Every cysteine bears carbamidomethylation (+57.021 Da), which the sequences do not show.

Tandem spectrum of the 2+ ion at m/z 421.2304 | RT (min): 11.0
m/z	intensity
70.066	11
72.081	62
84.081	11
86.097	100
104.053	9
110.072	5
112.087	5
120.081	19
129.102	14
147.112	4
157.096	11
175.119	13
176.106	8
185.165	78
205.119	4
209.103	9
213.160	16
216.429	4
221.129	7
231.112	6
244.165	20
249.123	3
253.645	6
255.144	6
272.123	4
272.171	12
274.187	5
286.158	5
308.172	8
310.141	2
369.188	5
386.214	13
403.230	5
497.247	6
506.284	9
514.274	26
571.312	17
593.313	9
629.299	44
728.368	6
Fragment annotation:
ion	m/z
y(1) +R	175.119
y(2) +P	272.171
y(4) +GG	386.214
y(5) +Q	514.274
y(6) +D	629.299
y(7) +V	728.368
b(2) +IV	213.160
y(2)-NH3	255.144
y(4)-NH3	369.188
y(5)-NH3	497.247
y(5)-NH3++	249.123
a(2)	185.165
immonium P	70.066
immonium V	72.081
immonium L/I	86.097
immonium R-NH3	112.087
Best candidate: IVDQGGPR
Match probability: 0.99
Mods: none | Elemental formula: C35H60N12O12 | Theoretical neutral mass: 840.4454 Da | Precursor mass error: +1.0 ppm | Matched intensity: 67% | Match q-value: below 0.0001 | Protein's organism: Frankia alni | Observed mass: 840.446 Da | Order taken from the database: none

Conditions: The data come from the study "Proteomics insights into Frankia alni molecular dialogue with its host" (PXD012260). The sample material stems from Frankia alni ACN14a. Experimental condition: strain: ACN14a. Enzymatic digestion was performed using trypsin. Data were collected on Q Exactive.